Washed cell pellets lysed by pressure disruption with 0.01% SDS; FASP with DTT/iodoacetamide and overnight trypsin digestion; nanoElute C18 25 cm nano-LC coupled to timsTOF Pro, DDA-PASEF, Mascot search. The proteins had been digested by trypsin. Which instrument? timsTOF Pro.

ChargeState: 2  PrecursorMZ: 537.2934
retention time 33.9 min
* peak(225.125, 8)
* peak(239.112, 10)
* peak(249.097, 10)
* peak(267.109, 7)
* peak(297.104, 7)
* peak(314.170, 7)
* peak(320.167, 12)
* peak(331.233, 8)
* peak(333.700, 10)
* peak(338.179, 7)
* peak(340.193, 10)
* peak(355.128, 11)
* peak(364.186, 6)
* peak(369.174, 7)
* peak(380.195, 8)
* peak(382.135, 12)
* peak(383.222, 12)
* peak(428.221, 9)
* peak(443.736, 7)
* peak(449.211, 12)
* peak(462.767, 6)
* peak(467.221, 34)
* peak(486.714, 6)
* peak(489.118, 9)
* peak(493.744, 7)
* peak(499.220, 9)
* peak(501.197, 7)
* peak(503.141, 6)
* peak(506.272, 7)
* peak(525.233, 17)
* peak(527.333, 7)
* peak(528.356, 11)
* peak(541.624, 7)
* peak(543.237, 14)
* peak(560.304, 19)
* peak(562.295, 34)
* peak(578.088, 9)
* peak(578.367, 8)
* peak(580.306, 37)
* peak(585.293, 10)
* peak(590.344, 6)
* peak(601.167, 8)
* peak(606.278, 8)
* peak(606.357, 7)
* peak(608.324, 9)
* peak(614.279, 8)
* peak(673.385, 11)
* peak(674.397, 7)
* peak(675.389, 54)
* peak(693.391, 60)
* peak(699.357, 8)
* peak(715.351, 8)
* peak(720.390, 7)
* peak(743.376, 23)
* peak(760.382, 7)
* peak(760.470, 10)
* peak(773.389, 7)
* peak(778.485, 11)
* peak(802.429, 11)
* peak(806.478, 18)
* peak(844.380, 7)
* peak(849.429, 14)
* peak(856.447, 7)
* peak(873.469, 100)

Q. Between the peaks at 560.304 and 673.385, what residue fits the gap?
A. Observed difference: 113.081. Matching residue: leucine or isoleucine (L/I). Residue mass: 113.084.

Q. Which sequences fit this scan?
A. TVAELNDALK
Assignment confidence: 99%
Lower-ranked matches: nothing close

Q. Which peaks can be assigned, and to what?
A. 331.23 = y3, 560.30 = y5, 673.39 = y6, 802.43 = y7, 856.45 = y8-NH3, 873.47 = y8

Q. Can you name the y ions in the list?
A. y3, y5, y6, y7 and y8.